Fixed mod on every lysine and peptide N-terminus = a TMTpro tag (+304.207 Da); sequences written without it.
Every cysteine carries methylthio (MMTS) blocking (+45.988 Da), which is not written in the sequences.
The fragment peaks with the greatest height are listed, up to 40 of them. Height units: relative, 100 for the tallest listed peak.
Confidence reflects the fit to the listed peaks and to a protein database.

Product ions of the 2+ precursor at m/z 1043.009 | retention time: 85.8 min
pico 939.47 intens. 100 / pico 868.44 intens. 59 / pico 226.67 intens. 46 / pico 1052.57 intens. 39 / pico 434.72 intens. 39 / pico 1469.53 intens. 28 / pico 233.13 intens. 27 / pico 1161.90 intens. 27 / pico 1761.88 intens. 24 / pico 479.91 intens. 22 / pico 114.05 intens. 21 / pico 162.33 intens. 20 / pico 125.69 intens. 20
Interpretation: TAFDEAIAELDTLNEE (prob. 0.60)
Precursor neutral mass: 2084.003 Da
What each peak is: 868.44 b5, 939.47 b6, 1052.57 b7

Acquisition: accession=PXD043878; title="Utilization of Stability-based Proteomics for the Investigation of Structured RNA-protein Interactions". Organism: Homo sapiens. Sample details: strain: LNCaP; material: nuclear lysate. The proteins had been digested by trypsin. Recorded with HCD fragmentation (instrument: Orbitrap Exploris 480).